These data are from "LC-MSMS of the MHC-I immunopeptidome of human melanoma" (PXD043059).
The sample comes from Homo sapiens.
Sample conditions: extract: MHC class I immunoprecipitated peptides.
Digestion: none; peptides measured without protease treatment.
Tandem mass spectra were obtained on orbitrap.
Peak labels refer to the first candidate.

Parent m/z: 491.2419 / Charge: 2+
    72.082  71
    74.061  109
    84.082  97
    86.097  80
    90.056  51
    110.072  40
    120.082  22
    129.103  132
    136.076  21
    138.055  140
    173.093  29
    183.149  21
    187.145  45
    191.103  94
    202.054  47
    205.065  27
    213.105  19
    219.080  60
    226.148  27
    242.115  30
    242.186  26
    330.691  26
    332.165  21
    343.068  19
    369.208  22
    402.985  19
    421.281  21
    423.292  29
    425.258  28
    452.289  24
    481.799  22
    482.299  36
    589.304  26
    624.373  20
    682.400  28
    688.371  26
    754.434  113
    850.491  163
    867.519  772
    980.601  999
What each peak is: 90.056 (y1+) | 191.103 (y2+) | 219.080 (b2+) | 332.165 (b3+) | 589.304 (b5+) | 688.371 (b6+) | 173.093 (y2-H2O+) | 624.373 (b6-CH4SO+) | 72.082 (imm(V)) | 74.061 (imm(T)) | 84.082 (imm(K-NH3)) | 86.097 (imm(L/I))
Sequences that fit:
#1 AM[Oxidation]LKEVCTA: fairly high, 90%
Modifications: oxidation on M2
Elemental formula: C40H72N10O14S2
Matched intensity: 19%
Cleavages seen: 6 of 8
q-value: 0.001
Source protein: Signal recognition particle subunit SRP54 (SRP54, P61011)
Protein positions: 30-38
Taxon: Homo sapiens
Order taken from the database: A1-M2, K4-E5